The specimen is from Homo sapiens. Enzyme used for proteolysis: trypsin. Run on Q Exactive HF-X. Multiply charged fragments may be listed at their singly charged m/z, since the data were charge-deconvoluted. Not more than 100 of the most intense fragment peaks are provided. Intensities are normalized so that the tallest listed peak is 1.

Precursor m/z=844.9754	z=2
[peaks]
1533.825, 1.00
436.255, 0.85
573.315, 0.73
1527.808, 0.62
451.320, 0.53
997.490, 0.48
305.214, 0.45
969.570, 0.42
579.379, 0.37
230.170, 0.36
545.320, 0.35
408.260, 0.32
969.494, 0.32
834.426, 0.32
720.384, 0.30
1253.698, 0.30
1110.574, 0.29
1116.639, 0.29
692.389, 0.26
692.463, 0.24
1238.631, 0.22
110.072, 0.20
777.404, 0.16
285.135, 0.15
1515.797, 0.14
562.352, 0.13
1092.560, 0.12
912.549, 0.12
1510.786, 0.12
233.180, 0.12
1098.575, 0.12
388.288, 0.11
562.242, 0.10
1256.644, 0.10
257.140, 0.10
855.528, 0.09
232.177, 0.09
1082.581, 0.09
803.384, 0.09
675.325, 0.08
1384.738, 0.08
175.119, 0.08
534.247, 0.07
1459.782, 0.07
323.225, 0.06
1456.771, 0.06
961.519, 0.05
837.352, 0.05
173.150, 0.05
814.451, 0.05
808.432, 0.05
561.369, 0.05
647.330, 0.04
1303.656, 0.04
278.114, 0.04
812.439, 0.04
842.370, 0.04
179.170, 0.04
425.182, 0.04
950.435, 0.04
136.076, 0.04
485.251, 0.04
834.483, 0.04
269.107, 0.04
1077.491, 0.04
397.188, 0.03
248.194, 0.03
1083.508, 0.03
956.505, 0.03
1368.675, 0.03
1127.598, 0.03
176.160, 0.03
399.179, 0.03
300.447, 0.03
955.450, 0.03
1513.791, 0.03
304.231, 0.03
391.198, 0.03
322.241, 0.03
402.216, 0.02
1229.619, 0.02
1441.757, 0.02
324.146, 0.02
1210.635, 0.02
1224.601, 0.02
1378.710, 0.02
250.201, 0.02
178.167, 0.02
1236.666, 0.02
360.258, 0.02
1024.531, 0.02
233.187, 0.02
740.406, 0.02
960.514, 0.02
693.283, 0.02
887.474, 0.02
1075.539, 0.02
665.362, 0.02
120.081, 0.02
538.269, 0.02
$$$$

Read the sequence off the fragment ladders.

The precursor sits at m/z 844.9754 with charge 2+, so the neutral mass is 1687.936 Da.

y series, read from the C-terminus, beginning at water plus a proton (19.018):
y1 451.320: +432.302 = K(+304.21)
y2 579.379: +128.059 = Q
y3 692.463: +113.084 = L/I
y4 855.528: +163.065 = Y
y5 912.549: +57.021 = G
y6 969.570: +57.021 = G
y7 1116.639: +147.069 = F
y8 1253.698: +137.059 = H
Interval from the last y ion to the full peptide (MH+): 435.25 = M with the terminal +304.21

b ladder from the N-terminus, baseline proton = 1.007:
b1 436.255: +435.248 = M with the terminal +304.21
b2 573.315: +137.060 = H
b3 720.384: +147.069 = F
b4 777.404: +57.020 = G
b5 834.426: +57.022 = G
b6 997.490: +163.064 = Y
b7 1110.574: +113.084 = L/I
b8 1238.631: +128.057 = Q
What is left from the last b ion to MH+ less water: 432.30 = K(+304.21)

Result: (+304.21)-MHFGGYIQK(+304.21), 1687.937 Da (calculated). Caveat: nothing in these steps tells L from I.

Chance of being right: 99%
Annotated peaks:
451.320,y1
579.379,y2
692.463,y3
855.528,y4
912.549,y5
969.570,y6
1116.639,y7
1253.698,y8
436.255,b1
573.315,b2
720.384,b3
777.404,b4
834.426,b5
997.490,b6
1110.574,b7
1238.631,b8
561.369,y2-18
562.352,y2-17
1236.666,y8-17
1092.560,b7-18
408.260,a1
545.320,a2
692.389,a3
969.494,a6
1082.581,a7
1210.635,a8
257.140,int. HF-28
278.114,int. GGY
285.135,int. HF
391.198,int. GGYI
399.179,int. HFGG
425.182,int. FGGY
110.072,imm H
120.081,imm F
136.076,imm Y
305.214,tag ion